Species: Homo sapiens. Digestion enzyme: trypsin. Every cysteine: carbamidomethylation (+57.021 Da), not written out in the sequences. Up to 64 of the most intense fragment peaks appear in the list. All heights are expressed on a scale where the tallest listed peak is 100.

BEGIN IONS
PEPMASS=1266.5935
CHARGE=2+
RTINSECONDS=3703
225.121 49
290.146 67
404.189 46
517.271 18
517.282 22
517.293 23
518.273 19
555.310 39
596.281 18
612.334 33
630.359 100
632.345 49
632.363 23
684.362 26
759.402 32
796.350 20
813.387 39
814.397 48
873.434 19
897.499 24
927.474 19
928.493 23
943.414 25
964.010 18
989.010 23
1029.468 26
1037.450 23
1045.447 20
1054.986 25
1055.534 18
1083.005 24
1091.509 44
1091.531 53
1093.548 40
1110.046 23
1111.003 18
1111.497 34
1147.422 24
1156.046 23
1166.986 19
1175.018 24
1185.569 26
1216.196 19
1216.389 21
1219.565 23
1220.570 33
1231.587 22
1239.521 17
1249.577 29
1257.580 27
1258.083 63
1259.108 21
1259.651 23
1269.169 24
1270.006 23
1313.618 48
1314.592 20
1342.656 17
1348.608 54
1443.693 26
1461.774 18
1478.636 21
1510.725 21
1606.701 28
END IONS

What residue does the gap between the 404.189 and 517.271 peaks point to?
Observed 113.082, residue mass 113.084, matched to leucine or isoleucine (L/I).

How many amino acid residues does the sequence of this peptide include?
21 residues.

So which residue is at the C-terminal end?
Arginine, R.

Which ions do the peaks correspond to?
ion	m/z
y2 +DR	290.15
y3 +N	404.19
y4 +L	517.27
y5 +L	630.36
y6 +E	759.40
y9 +SNM	1091.51
y10 +Q	1219.57
y11 +E	1348.61
y13 +EE	1606.70
b5	555.31
b6 +E	684.36
b7 +E	813.39
b9 +LE	1055.53
b11 +EE	1313.62
y5-H2O	612.33
y17-NH3²⁺	1045.45
prec-H2O²⁺	1257.58
prec-NH3²⁺	1258.08
y10 M+1	1220.57

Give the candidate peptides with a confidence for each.
  IAQLEEELEEEQSNMELLNDR (99%)

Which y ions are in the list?
y2, y3, y4, y5, y6, y9, y10, y11 and y13.

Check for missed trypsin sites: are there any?
No missed sites.

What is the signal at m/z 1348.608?
You are looking at y11 at m/z 1348.608, which corresponds to the last 11 residues (EQSNMELLNDR), charge 1+.